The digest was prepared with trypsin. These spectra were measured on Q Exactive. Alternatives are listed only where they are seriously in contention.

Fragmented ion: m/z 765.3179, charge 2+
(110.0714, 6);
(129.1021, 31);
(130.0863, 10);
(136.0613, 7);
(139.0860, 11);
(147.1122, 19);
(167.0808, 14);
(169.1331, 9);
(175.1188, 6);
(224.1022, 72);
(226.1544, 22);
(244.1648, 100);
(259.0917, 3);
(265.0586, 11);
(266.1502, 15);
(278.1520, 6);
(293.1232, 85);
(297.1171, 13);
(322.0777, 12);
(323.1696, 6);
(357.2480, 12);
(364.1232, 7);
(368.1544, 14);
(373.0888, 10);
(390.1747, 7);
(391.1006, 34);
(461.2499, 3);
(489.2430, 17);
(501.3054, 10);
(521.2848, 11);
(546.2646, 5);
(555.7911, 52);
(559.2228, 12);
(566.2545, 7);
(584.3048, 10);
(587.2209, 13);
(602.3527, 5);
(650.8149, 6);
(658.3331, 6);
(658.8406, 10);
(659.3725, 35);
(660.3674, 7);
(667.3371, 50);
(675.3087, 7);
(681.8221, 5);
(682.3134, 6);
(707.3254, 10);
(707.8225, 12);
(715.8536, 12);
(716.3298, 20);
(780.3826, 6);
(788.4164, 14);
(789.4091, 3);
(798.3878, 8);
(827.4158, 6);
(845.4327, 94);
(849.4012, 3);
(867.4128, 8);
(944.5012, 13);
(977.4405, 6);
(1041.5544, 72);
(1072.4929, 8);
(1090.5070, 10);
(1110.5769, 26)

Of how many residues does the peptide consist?
Its length is 15 residues.

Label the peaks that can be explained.
y(1)-H2O 129.1021 | y(1)-NH3 130.0863 | y(1) 147.1122 | b(2)-H3PO4 167.0808 | b(3)-H3PO4 224.1022 | y(2)-H2O 226.1544 | y(2) 244.1648 | b(2) 265.0586 | b(3) 322.0777 | y(3) 357.2480 | int S[Phospho]PV 364.1232 | b(4)-H3PO4 391.1006 | y(5) 501.3054 | y(11)++ 521.2848 | y(12)-H3PO4++ 555.7911 | y(13)-H3PO4++ 584.3048 | b(6)-H3PO4 587.2209 | y(6) 602.3527 | y(7) 659.3725 | y(14)++ 681.8221 | precursor-H3PO4++ 716.3298 | y(8) 788.4164 | y(9)-H2O 827.4158 | y(9) 845.4327 | y(10) 944.5012 | y(11) 1041.5544 | y(12)-H3PO4 1110.5769

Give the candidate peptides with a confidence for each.
S[Phospho]PGS[Phospho]PVGEGTGSLPK
Confidence: confident

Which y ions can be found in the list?
y1, y2, y3, y5, y6, y7, y8, y9, y10, y11 and y14.

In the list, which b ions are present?
b2 and b3.

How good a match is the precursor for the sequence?
The calculated m/z comes out at 765.3179, for an error of 0.0 ppm.